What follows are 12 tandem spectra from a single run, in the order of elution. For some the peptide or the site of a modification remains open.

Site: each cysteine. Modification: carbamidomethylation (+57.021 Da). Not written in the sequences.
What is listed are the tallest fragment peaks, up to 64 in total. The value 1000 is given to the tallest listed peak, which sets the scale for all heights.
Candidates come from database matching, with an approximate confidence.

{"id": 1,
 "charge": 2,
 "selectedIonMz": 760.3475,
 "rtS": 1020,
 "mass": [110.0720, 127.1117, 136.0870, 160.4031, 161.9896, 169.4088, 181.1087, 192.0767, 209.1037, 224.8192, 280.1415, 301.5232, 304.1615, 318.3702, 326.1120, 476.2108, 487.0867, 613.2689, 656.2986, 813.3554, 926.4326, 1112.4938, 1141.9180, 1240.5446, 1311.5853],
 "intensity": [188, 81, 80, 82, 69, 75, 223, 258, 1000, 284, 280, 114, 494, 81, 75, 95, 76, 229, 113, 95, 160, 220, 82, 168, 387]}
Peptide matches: {"AHAQADLAEHGDER": "very strong, 99%"}
Explained intensity: 73%
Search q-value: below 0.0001
Identified fragments: 209.1037 (b(2)), 304.1615 (y(2)), 1311.5853 (y(12)), 280.1415 (b(3)), 613.2689 (y(5)), 181.1087 (a(2)), 1112.4938 (y(10)), 110.0720 (H immonium), 1240.5446 (y(11)), 926.4326 (y(8)), 656.2986 (y(12)^2), 476.2108 (y(4)), 813.3554 (y(7))

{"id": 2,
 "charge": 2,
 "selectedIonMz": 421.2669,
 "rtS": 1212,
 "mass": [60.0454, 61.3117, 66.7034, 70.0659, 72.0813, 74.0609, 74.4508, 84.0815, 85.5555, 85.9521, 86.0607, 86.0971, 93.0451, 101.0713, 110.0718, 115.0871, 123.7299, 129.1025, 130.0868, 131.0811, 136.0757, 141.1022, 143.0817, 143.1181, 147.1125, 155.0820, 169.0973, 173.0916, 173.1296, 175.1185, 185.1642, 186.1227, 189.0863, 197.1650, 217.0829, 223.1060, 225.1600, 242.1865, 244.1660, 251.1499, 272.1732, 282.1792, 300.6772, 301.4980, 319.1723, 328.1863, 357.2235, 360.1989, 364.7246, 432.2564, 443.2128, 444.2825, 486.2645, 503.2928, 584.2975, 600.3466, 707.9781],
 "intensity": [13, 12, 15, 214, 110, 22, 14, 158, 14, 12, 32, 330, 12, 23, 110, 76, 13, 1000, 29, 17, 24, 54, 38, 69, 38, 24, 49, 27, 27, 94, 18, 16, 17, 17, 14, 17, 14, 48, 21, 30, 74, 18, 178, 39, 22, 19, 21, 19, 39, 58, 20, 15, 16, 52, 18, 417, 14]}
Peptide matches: {"IKPALSGR": "strong, 95%"}
Explained intensity: 43%
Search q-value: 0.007
Identified fragments: 600.3466 (y(6)), 86.0971 (L/I immonium), 70.0659 (P immonium), 300.6772 (y(6)^2), 84.0815 (K-17 immonium), 175.1185 (y(1)), 432.2564 (y(4)), 503.2928 (y(5)), 242.1865 (b(2)), 364.7246 (y(7)^2), 319.1723 (y(3)), 282.1792 (int. PAL), 486.2645 (y(5)-17), 225.1600 (b(2)-17), 60.0454 (S immonium)

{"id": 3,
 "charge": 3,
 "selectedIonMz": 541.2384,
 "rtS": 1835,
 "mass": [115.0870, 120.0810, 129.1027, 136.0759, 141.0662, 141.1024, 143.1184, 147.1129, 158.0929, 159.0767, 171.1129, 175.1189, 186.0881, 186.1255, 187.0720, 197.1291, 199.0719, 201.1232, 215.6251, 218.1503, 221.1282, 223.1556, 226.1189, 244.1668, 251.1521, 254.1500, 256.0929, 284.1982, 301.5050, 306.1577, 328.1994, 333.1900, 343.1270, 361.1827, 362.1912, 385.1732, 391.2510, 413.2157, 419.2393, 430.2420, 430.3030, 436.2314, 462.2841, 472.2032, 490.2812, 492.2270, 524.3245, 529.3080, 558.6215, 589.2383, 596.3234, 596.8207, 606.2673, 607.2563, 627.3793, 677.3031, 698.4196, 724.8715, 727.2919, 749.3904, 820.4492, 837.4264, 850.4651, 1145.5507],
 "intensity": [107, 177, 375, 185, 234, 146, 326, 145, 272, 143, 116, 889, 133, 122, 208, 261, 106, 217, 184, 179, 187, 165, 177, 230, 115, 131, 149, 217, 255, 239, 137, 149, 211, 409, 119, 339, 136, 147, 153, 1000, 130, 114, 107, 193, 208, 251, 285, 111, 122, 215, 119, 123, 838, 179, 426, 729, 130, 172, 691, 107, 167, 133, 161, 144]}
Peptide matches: not identified

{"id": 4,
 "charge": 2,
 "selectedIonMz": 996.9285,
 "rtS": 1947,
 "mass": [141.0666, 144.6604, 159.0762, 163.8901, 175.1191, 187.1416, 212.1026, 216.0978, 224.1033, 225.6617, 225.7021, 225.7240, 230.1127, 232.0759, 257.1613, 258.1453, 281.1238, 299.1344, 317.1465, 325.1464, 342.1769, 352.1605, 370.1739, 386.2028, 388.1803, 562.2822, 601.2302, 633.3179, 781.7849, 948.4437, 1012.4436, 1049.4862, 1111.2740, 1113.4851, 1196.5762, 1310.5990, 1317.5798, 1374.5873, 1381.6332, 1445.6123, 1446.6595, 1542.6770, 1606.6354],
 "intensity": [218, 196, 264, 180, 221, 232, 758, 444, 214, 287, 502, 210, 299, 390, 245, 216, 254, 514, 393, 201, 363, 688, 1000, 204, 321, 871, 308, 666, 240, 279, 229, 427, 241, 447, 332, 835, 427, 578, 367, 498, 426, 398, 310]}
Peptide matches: {"SAGTACAGGFTM(ox)TMAGTEQK": "weak, 50%", "SAGTACAGGFTMTM(ox)AGTEQK": "weak, 45%"}
These differ only in where the modification sits.
Identified fragments (first sequence): 370.1739 (b(5)-18), 562.2822 (y(5)), 1310.5990 (y(13)-64), 212.1026 (int. AGT-18), 633.3179 (y(6)), 1374.5873 (y(13)), 299.1344 (b(4)-18), 1113.4851 (y(10)), 216.0978 (b(3)), 1049.4862 (y(10)-64), 1317.5798 (y(12)), 317.1465 (b(4)), 232.0759 (int. AC), 1381.6332 (y(14)-64), 388.1803 (b(5)), 601.2302 (b(7)-18), 230.1127 (int. AGT), 948.4437 (y(9)-64), 159.0762 (b(2)), 257.1613 (y(2)-18), 1012.4436 (y(9)), 141.0666 (b(2)-18), 258.1453 (y(2)-17), 386.2028 (y(3)-18)

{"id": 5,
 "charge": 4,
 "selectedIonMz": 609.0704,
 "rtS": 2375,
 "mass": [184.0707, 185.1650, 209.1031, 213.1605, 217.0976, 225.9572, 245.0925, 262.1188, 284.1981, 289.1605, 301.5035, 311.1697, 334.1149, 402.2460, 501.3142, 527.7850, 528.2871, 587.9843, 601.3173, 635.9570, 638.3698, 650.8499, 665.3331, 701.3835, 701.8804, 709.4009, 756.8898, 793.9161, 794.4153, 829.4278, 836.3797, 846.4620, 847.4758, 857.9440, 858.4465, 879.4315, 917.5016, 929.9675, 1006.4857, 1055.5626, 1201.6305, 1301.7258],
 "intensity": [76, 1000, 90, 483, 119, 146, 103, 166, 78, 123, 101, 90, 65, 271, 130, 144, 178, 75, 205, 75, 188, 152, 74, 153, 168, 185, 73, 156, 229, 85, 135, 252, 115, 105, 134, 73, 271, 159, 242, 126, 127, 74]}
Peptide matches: {"IVFNTGSGAGQTVFHAHAHVLGGR": "very strong, 99%"}
Explained intensity: 75%
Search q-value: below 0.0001
Identified fragments: 185.1650 (a(2)), 213.1605 (b(2)), 402.2460 (y(4)), 917.5016 (y(9)), 846.4620 (y(8)), 794.4153 (y(15)^2 13C), 601.3173 (y(11)^2), 638.3698 (y(6)), 709.4009 (y(7)), 528.2871 (y(10)^2 13C), 701.8804 (y(13)^2 13C), 262.1188 (int. FN), 929.9675 (y(19)^2), 793.9161 (y(15)^2), 701.3835 (y(13)^2), 650.8499 (y(12)^2), 527.7850 (y(10)^2), 858.4465 (y(17)^2 13C), 501.3142 (y(5)), 1201.6305 (y(11)), 289.1605 (y(3)), 857.9440 (y(17)^2), 209.1031 (int. HA), 829.4278 (y(16)^2), 756.8898 (y(14)-17^2)

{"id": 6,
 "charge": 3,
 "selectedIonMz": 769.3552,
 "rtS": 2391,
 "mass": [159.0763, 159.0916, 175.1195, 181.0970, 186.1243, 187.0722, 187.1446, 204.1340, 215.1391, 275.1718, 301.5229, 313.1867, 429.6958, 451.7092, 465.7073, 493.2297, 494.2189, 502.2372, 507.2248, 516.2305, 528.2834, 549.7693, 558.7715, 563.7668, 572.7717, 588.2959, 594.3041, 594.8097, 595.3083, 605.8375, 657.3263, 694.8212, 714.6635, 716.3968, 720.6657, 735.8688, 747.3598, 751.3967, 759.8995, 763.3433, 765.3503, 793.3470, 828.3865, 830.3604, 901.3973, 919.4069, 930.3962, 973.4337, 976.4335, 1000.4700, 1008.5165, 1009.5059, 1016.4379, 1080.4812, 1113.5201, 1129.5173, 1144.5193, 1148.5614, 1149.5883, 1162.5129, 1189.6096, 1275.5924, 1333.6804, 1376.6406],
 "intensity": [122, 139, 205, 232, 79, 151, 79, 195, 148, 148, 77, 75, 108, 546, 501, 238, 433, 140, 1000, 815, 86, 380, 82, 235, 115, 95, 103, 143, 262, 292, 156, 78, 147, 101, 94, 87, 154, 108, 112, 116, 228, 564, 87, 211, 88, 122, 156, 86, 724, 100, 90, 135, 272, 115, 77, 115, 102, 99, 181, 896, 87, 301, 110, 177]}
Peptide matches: {"TDREGSFHTLWGGDRTEVDAG": "strong, 90%"}
Explained intensity: 53%
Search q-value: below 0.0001
Identified fragments: 507.2248 (b(9)-18^2), 1162.5129 (y(11)), 516.2305 (b(9)^2), 976.4335 (y(10)), 793.3470 (b(7)), 465.7073 (b(8)^2), 1275.5924 (y(12)), 563.7668 (b(10)-18^2), 765.3503 (a(7)), 1376.6406 (y(13)), 930.3962 (b(8)), 747.3598 (y(7)), 187.0722 (int. EG), 215.1391 (int. TL), 159.0916 (W immonium), 919.4069 (y(9)), 159.0763 (int. EG-28), 763.3433 (p-18^3), 572.7717 (b(10)^2), 1080.4812 (b(19)^2), 1144.5193 (b(10)), 901.3973 (y(9)-18), 973.4337 (b(17)^2), 187.1446 (int. TL-28)

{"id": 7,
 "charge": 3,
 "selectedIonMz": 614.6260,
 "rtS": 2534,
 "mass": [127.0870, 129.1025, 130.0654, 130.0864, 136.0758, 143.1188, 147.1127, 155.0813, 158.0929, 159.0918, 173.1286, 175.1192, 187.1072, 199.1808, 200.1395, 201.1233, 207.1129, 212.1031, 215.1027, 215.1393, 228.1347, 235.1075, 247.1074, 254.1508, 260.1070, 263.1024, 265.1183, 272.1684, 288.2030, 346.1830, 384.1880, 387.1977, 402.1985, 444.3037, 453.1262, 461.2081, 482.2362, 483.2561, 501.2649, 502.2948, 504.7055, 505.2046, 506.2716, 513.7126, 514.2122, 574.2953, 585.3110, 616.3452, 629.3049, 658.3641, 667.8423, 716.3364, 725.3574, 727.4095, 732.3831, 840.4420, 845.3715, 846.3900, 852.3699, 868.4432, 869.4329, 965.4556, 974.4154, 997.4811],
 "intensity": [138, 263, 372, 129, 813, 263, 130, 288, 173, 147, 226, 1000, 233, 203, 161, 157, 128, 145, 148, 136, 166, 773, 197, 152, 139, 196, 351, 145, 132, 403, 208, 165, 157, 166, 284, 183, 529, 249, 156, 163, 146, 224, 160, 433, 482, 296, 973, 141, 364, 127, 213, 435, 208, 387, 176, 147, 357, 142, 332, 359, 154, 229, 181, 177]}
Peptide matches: {"RLNSGGPWEESFGYSR": "strong, 90%"}
Explained intensity: 34%
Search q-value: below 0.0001
Identified fragments: 175.1192 (y(1)), 585.3110 (b(6)), 136.0758 (Y immonium), 482.2362 (y(4)), 716.3364 (y(6)), 629.3049 (y(5)), 868.4432 (b(8)), 845.3715 (y(7)), 974.4154 (y(8)), 997.4811 (b(9)), 158.0929 (y(1)-17), 159.0918 (W immonium), 212.1031 (int. GGP), 127.0870 (b(2)-17^2)

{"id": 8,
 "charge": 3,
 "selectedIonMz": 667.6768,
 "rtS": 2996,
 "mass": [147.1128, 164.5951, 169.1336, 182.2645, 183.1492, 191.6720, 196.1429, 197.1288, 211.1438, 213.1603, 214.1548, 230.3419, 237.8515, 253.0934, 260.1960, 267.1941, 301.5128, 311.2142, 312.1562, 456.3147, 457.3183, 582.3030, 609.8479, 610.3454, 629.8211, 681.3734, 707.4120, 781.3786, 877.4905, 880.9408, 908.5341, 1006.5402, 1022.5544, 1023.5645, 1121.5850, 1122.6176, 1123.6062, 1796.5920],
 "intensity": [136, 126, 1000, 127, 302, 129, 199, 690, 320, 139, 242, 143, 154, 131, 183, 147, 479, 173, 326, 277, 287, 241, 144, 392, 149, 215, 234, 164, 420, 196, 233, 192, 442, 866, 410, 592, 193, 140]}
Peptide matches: {"QLVVSSEHDEPVVMYLR": "strong, 90%"}
Explained intensity: 19%
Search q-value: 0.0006
Identified fragments: 877.4905 (y(7)), 1121.5850 (y(9)), 214.1548 (a(2)), 582.3030 (y(4)), 681.3734 (y(5)), 1006.5402 (y(8)), 781.3786 (y(13)^2), 629.8211 (y(10)^2)

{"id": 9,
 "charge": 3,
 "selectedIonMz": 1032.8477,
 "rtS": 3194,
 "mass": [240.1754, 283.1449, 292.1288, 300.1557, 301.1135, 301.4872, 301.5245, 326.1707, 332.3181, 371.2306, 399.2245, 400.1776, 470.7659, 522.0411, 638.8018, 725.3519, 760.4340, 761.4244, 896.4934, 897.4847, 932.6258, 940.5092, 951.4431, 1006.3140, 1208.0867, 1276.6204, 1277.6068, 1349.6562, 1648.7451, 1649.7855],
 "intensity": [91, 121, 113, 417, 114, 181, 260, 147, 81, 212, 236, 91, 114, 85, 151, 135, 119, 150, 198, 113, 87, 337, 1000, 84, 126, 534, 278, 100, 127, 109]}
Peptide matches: {"ALDVVNAGRPPCPLCSLPLDPEGHVCPR": "weak, 60%"}
Identified fragments: 951.4431 (y(8)), 1276.6204 (y(11)), 300.1557 (b(3)), 399.2245 (b(4)), 371.2306 (a(4)), 896.4934 (b(9)), 638.8018 (y(11)^2), 326.1707 (int. PLD), 725.3519 (y(6)), 1349.6562 (y(24)^2)

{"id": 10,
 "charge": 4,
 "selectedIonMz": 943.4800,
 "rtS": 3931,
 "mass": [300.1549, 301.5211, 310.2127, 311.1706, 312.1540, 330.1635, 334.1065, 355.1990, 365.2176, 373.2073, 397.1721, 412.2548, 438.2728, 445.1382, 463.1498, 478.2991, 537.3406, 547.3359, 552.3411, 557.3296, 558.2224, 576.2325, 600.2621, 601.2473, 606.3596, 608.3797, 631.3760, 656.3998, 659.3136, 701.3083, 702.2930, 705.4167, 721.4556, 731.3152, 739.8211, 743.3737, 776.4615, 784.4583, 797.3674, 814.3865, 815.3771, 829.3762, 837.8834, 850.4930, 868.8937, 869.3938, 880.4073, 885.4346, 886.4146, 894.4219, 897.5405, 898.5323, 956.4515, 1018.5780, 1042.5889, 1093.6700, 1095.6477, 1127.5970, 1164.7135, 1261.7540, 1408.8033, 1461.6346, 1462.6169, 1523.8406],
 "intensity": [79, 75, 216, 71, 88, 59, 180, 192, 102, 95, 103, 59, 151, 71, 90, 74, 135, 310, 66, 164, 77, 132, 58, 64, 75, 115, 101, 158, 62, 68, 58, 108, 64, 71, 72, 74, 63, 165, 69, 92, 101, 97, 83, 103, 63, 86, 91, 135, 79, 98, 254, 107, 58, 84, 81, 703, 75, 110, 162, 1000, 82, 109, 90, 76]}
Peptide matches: {"QTTTGETLCDEKNPVILESMDFPAPVIQVAIEPK": "strong, 90%"}
Explained intensity: 75%
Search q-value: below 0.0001
Identified fragments: 1261.7540 (y(12)), 1093.6700 (y(10)), 547.3359 (y(10)^2), 897.5405 (y(8)), 310.2127 (int. PVI), 355.1990 (y(3)-18), 334.1065 (int. SMD), 784.4583 (y(7)), 557.3296 (y(5)), 1164.7135 (y(11)), 656.3998 (y(6)), 438.2728 (int. PVIQ), 885.4346 (b(16)-18^2), 537.3406 (int. PVIQV), 608.3797 (int. PVIQVA), 1461.6346 (b(13)-17), 365.2176 (int. PAPV), 631.3760 (y(12)^2), 815.3771 (b(8)-17), 894.4219 (b(16)^2), 829.3762 (b(15)-17^2), 373.2073 (y(3)), 814.3865 (b(8)-18), 463.1498 (int. ESMD), 312.1540 (int. LES-18), 837.8834 (b(15)^2), 1408.8033 (y(13)), 1523.8406 (y(14)), 606.3596 (int. PAPVIQ), 478.2991 (int. PAPVI), 739.8211 (b(13)^2), 311.1706 (int. NPV), 731.3152 (b(13)-17^2), 701.3083 (b(7)-18), 552.3411 (int. PVILE), 601.2473 (b(6)-17), 330.1635 (int. LES), 412.2548 (int. IQVA), 702.2930 (b(7)-17), 600.2621 (b(6)-18)

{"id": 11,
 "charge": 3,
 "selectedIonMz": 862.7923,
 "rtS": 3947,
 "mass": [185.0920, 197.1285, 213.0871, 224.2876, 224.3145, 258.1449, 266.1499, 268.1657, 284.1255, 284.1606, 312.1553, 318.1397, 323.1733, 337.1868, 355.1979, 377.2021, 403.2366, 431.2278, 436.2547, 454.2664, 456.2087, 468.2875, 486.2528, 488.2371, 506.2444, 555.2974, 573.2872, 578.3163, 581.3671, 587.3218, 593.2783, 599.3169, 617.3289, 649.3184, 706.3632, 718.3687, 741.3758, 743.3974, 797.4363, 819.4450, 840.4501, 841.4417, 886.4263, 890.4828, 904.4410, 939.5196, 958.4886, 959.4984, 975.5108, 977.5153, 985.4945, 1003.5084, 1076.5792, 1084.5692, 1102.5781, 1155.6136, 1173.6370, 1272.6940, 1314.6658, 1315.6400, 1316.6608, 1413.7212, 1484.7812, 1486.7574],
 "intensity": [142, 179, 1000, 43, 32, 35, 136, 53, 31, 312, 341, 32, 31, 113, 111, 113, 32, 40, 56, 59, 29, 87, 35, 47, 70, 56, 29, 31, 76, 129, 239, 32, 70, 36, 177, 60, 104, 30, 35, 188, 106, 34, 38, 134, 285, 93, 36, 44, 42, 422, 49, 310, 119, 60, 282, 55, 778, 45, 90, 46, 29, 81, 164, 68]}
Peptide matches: {"YPGLSVTGEVVPDVPVSALLSETEK": "very strong, 99%"}
Explained intensity: 85%
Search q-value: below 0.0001
Identified fragments: 213.0871 (int. PD), 1173.6370 (y(11)), 977.5153 (y(9)), 312.1553 (int. VPD), 284.1606 (int. PVS), 1003.5084 (b(10)), 904.4410 (b(9)), 1102.5781 (b(11)), 593.2783 (y(5)), 819.4450 (y(7)), 197.1285 (int. VP), 706.3632 (y(6)), 1484.7812 (y(14)), 185.0920 (int. PD-28), 266.1499 (int. PVS-18), 890.4828 (y(8)), 587.3218 (y(11)^2), 1076.5792 (y(10)), 377.2021 (y(3)), 355.1979 (int. PGLS), 1314.6658 (b(13)), 1413.7212 (b(14)), 581.3671 (int. PVSALL), 617.3289 (b(6)), 506.2444 (y(4)), 718.3687 (b(7)), 1084.5692 (b(11)-18), 454.2664 (int. PGLSV), 1155.6136 (y(11)-18), 268.1657 (int. PGL), 985.4945 (b(10)-18), 488.2371 (y(4)-18), 1272.6940 (y(12)), 959.4984 (y(9)-18), 975.5108 (a(10)), 431.2278 (b(4)), 886.4263 (b(9)-18), 258.1449 (y(2)-18), 403.2366 (a(4)), 599.3169 (b(6)-18), 578.3163 (y(11)-18^2)

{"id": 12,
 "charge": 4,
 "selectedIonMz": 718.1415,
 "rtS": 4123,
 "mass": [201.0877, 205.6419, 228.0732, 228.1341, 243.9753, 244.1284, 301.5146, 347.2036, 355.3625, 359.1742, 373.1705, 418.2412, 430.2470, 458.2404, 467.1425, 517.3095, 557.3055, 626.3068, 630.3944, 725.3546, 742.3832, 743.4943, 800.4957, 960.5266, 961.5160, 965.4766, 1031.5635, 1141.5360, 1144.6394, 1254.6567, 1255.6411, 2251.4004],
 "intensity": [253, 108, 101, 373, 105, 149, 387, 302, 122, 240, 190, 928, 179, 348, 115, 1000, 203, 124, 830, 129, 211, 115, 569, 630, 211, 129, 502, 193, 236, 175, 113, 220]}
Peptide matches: {"AGVMVVNAPTSNIVTAAELACGLLVATAR": "very strong, 99%"}
Explained intensity: 78%
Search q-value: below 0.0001
Identified fragments: 517.3095 (y(5)), 418.2412 (y(4)), 630.3944 (y(6)), 960.5266 (y(9)), 800.4957 (y(8)), 1031.5635 (y(10)), 228.1341 (b(3)), 458.2404 (b(5)), 347.2036 (y(3)), 201.0877 (int. AE), 359.1742 (b(4)), 1144.6394 (y(11)), 742.3832 (b(8)), 557.3055 (b(6)), 373.1705 (int. TAAE), 430.2470 (a(5)), 1254.6567 (b(13)), 244.1284 (int. TAA), 725.3546 (b(8)-17)

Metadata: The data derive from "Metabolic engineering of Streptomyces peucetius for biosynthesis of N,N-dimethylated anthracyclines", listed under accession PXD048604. Organism(s): Streptomyces peucetius subsp. caesius. Proteins were cut into peptides with trypsin. Fragmentation by HCD; spectra measured on Q Exactive HF.